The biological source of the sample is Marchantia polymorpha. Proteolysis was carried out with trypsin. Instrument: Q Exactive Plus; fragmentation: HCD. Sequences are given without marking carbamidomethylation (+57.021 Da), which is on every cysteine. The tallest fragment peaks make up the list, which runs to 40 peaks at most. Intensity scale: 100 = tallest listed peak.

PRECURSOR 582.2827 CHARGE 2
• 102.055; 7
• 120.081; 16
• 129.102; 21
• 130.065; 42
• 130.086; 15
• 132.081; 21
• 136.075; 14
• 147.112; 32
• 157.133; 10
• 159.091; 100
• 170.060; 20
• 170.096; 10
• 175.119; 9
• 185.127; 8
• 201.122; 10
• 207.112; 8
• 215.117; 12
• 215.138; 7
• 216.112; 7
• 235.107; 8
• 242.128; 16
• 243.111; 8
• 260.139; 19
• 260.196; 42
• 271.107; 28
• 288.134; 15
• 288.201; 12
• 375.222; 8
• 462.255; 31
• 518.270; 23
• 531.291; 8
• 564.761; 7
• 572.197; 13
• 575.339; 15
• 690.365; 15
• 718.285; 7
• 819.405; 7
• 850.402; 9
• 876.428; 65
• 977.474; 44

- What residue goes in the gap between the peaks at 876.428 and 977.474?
  The step is 101.046; threonine (T) has residue mass 101.048 and matches it.

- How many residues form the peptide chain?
  Peptide length = 10 residues.

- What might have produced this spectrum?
  WTGEDISDIK - 0.99

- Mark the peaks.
  y1 at 147.112, y2 at 260.196, y3 at 375.222, y4 at 462.255, y5 at 575.339, y6 at 690.365, y7 at 819.405, y8 at 876.428, y9 at 977.474, b2 at 288.134, y1-H2O at 129.102, y1-NH3 at 130.086, a2 at 260.139, int. IS at 201.122, imm E at 102.055, imm W at 159.091

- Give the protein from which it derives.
  Glucosidase 2 subunit beta (Mp_7g05650, A0AAF6BWG9), residues 297 to 306; number of other genes with the same peptide: 1.

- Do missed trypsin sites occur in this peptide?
  No missed sites.

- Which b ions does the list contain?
  b2.